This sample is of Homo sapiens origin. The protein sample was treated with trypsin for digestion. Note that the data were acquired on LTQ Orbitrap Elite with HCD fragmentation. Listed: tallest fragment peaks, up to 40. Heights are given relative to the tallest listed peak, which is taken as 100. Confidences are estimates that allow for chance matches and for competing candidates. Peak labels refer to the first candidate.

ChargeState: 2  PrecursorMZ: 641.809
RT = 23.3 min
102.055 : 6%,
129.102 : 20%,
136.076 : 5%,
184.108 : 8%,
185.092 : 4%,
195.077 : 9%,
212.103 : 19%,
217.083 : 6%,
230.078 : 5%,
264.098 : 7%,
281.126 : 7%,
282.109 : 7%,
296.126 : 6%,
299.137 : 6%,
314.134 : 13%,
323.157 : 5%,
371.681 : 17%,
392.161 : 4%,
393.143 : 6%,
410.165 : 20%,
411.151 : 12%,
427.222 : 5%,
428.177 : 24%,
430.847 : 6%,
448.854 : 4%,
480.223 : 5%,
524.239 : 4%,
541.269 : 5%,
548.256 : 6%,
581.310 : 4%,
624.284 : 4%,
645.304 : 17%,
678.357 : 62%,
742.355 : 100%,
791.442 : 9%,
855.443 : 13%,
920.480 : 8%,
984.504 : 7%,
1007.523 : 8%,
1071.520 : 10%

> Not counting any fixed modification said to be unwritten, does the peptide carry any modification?
Affirmative: oxidation on M9.

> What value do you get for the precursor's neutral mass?
1281.603 Da, from (m/z − 1.00728) × 2.

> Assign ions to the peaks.
742.355: y6+, 678.357: y6-CH4SO+, 428.177: b4+, 410.165: b4-H2O+, 212.103: b2+, 645.304: y5+, 371.681: y6++, 855.443: y7+, 314.134: int. PSE, 411.151: b4-NH3+, 1071.520: y9+, 791.442: y7-CH4SO+, 195.077: b2-NH3+, 1007.523: y9-CH4SO+, 184.108: a2+, 281.126: b3-H2O+, 282.109: b3-NH3+, 548.256: y4+, 296.126: int. PSE-H2O, 102.055: imm E, 217.083: int. SE, 299.137: b3+, 427.222: int. PSEL, 541.269: b5+, 323.157: y5++, 524.239: b5-NH3+, 581.310: y5-CH4SO+, 185.092: int. PS

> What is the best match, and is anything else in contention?
NPSELPPPM(+15.99)ER
Probability: 0.98
Runners-up: n/a

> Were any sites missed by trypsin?
There are none.

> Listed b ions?
b2, b3, b4 and b5.

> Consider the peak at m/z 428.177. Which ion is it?
m/z 428.177 is labelled b4+, which refers to the first 4 residues (NPSE), charge 1+.

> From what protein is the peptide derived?
Segment polarity protein dishevelled homolog DVL-3 (DVL3, Q92997), residues 95 to 105.